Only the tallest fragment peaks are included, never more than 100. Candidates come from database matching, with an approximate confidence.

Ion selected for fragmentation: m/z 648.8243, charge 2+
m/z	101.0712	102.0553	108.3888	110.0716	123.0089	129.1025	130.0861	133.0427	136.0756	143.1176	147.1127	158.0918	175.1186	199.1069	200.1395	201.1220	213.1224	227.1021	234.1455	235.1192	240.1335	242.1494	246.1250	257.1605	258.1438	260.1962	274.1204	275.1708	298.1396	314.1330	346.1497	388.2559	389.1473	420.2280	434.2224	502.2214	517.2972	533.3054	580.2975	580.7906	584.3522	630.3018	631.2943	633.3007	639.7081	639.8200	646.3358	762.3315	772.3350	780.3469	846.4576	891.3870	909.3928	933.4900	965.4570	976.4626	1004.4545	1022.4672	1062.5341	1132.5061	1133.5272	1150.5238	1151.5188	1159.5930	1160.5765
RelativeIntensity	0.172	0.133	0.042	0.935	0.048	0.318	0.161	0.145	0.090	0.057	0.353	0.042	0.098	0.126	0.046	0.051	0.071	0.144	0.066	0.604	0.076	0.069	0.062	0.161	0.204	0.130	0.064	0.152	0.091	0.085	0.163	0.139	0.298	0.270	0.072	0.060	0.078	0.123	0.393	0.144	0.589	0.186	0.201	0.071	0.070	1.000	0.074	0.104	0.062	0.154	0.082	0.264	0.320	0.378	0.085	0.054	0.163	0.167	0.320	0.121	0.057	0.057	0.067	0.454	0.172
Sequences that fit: {"HPESSLEELQK": "confident, 99%"}
Formula: C55H89N15O21
Calculated monoisotopic mass: 1295.6357 Da
Precursor mass error: -1.3 ppm
Share of listed intensity explained: 69%
Backbone bonds with an ion: 9 of 10
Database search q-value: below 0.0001
Residues whose order the peaks leave open: S5-L6
Fragment matches: 639.8200 (parent-H2O 2+), 110.0716 (imm(H)), 235.1192 (b2), 1159.5930 (y10), 580.2975 (y10 2+), 933.4900 (y8), 147.1127 (y1), 909.3928 (b8), 1062.5341 (y9), 129.1025 (y1-H2O), 891.3870 (b8-H2O), 258.1438 (y2-NH3), 101.0712 (imm(Q)), 1022.4672 (b9), 346.1497 (b3-H2O), 1004.4545 (b9-H2O), 130.0861 (y1-NH3), 257.1605 (y2-H2O), 780.3469 (b7), 275.1708 (y2), 227.1021 (int. PE), 388.2559 (y3), 102.0553 (imm(E)), 199.1069 (int. PE-CO), 762.3315 (b7-H2O), 314.1330 (int. PES), 846.4576 (y7), 517.2972 (y4), 646.3358 (y5), 633.3007 (b6-H2O), 242.1494 (int. LQ), 1151.5188 (b10 isotope), 1150.5238 (b10), 201.1220 (int. SL)

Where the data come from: The peptides come from proteins digested with trypsin. Fragment ions were generated by HCD.